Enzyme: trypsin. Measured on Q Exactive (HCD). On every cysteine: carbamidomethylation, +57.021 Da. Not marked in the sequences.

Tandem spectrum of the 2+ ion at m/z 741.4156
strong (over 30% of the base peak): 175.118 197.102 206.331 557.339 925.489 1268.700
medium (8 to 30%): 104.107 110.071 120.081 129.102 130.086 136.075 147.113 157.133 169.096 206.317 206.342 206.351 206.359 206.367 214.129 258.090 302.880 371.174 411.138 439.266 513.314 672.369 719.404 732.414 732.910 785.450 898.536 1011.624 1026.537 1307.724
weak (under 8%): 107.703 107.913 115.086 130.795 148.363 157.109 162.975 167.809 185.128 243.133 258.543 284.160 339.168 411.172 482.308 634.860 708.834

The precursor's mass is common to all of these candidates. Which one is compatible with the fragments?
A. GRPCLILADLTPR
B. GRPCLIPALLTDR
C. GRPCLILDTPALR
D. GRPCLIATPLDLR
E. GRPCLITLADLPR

Select C (GRPCLILDTPALR). How many b and y ions match? 9 for A, 8 for B, 12 for C, 8 for D and 8 for E.

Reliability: 0.99
Fragment matches: 557.339 y(5); 925.489 b(8); 175.118 y(1); 1268.700 y(11); 197.102 b(2)-NH3; 214.129 b(2); 785.450 y(7); 732.910 prec-NH3++; 1026.537 b(9); 157.133 internal-AL-CO; 371.174 internal-PCL; 258.090 internal-PC; 439.266 y(4)-NH3; 898.536 y(8); 1307.724 b(12); 672.369 y(6); 169.096 internal-PA; 732.414 prec-H2O++; 1011.624 y(9); 634.860 y(11)++; 185.128 internal-AL; 157.109 y(1)-H2O